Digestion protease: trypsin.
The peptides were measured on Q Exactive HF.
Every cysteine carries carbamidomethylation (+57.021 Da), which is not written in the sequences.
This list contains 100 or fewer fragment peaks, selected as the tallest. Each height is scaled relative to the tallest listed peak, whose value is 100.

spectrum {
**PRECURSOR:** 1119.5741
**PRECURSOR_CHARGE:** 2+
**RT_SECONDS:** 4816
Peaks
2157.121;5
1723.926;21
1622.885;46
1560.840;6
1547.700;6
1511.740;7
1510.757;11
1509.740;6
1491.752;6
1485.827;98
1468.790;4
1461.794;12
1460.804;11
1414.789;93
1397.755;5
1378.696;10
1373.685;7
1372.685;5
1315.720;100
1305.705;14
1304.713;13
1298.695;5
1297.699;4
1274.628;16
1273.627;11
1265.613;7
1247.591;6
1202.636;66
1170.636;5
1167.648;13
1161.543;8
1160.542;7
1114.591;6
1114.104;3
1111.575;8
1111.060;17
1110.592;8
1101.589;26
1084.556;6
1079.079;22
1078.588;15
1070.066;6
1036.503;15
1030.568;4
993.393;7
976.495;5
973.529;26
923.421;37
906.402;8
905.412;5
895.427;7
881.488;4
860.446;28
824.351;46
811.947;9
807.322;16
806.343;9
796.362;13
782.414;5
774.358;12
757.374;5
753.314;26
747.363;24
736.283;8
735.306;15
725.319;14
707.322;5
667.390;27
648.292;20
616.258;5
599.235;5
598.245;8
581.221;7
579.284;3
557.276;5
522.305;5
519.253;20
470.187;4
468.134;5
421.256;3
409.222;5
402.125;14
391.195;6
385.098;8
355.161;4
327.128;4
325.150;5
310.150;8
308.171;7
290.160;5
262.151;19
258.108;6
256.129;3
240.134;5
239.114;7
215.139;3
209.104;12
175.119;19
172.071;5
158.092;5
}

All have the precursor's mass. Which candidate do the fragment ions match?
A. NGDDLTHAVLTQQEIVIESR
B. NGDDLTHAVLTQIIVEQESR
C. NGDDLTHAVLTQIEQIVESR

It's B: NGDDLTHAVLTQIIVEQESR. Matched b and y ions stand at 20 for A, 25 for B and 22 for C.

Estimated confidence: firm
Peak assignments: 158.092 y1-NH3+; 172.071 b2+; 175.119 y1+; 209.104 HA internal; 215.139 LT internal; 239.114 TH internal; 258.108 EQ internal; 262.151 y2+; 308.171 HAV internal; 310.150 THA internal; 385.098 b4-NH3+; 391.195 y3+; 402.125 b4+; 409.222 THAV internal; 421.256 HAVL internal; 519.253 y4+; 598.245 b6-H2O+; 599.235 b6-NH3+; 616.258 b6+; 648.292 y5+; 725.319 a7+; 735.306 b7-H2O+; 736.283 b7-NH3+; 747.363 y6+; 753.314 b7+; 796.362 a8+; 806.343 b8-H2O+; 807.322 b8-NH3+; 811.947 y14++; 824.351 b8+; 860.446 y7+; 895.427 a9+; 905.412 b9-H2O+; 906.402 b9-NH3+; 923.421 b9+; 973.529 y8+; 1036.503 b10+; 1084.556 y9-NH3+; 1101.589 y9+; 1111.060 precursor-NH3++; 1202.636 y10+; 1247.591 b12-H2O+; 1265.613 b12+; 1297.699 y11-H2O+; 1298.695 y11-NH3+; 1315.720 y11+; 1378.696 b13+; 1397.755 y12-NH3+; 1414.789 y12+; 1468.790 y13-NH3+; 1485.827 y13+; 1622.885 y14+; 1723.926 y15+